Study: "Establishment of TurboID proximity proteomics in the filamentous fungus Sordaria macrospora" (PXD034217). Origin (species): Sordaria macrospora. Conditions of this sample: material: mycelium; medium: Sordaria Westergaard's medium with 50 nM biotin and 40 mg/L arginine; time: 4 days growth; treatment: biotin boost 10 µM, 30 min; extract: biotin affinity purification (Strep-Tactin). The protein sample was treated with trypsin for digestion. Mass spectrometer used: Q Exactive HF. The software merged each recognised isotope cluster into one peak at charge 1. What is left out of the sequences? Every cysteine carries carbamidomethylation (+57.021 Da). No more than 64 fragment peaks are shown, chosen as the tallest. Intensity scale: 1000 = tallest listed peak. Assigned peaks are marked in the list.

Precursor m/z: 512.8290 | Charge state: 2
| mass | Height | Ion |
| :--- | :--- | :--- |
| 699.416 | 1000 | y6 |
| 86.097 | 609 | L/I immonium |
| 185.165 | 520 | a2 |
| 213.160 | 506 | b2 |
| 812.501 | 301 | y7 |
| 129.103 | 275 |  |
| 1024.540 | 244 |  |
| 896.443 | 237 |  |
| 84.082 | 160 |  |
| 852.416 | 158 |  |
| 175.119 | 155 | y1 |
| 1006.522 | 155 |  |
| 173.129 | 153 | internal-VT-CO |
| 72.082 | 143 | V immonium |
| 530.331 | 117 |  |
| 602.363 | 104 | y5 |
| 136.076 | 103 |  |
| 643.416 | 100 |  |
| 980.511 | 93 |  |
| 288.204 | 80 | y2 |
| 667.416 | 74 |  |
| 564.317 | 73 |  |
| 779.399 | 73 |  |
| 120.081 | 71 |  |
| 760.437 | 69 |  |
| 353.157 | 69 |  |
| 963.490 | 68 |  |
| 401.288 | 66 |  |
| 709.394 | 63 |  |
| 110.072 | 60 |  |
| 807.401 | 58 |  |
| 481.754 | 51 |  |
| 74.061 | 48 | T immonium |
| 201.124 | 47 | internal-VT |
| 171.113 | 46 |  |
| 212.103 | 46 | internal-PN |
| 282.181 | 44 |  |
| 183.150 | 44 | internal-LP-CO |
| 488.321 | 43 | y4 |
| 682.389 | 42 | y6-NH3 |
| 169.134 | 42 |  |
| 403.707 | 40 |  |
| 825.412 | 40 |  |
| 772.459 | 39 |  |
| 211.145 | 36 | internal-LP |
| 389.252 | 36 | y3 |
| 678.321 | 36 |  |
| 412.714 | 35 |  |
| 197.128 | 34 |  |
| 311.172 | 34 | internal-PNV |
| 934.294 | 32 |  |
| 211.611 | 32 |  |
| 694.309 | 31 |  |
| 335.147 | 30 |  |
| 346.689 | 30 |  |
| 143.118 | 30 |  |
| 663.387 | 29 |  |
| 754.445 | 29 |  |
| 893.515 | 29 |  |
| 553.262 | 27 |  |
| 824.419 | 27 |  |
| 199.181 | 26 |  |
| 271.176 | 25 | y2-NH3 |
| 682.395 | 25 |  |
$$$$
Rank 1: VILPNVTLR (almost certain)
Monoisotopic mass: 1023.6441 Da | Matched intensity: 56% | Backbone bonds with an ion: 7 of 8 | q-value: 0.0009 | Source protein: Importin N-terminal domain-containing protein (SMACR_04482, A0A8S9A044) | Organism: Sordaria macrospora | Residues whose order the peaks leave open: V1-I2